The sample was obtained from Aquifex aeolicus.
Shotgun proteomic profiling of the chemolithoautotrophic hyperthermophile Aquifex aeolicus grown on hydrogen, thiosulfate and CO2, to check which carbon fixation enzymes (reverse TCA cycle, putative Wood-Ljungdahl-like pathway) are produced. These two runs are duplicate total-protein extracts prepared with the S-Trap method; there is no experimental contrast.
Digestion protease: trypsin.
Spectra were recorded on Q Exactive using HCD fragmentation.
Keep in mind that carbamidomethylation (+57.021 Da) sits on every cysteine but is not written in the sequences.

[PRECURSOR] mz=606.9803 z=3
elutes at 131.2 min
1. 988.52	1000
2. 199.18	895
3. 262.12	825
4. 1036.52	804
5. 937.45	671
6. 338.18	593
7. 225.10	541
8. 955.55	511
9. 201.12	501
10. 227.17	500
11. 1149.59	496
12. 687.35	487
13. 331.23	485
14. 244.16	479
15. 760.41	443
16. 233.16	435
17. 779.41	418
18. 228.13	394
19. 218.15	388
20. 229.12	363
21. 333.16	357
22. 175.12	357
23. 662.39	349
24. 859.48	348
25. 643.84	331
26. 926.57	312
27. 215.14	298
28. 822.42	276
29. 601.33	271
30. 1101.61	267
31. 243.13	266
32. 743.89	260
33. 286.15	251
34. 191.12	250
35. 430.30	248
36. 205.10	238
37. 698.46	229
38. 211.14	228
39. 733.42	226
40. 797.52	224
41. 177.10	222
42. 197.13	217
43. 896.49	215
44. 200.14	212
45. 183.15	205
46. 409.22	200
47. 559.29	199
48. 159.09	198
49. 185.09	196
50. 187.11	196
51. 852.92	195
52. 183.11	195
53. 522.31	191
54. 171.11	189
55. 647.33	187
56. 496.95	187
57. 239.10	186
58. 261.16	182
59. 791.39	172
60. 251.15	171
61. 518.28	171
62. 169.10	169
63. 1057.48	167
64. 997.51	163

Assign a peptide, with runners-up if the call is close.
GGFAISHIVDCTMVLAK (99%)

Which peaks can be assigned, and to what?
[(218.15, "y2"), (331.23, "y3"), (430.30, "y4"), (662.39, "y6"), (822.42, "y7"), (937.45, "y8"), (1036.52, "y9"), (1149.59, "y10"), (643.84, "y11++"), (687.35, "y12++"), (743.89, "y13++"), (779.41, "y14++"), (262.12, "b3"), (333.16, "b4"), (997.51, "b10"), (200.14, "y2-H2O"), (201.12, "y2-NH3"), (338.18, "internal ISH"), (409.22, "internal AISH")]

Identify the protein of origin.
KaiC domain-containing protein (aq_204, O66582), residues 222 to 238.

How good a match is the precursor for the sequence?
Theoretical m/z = 606.9795, thus error = +1.2 ppm.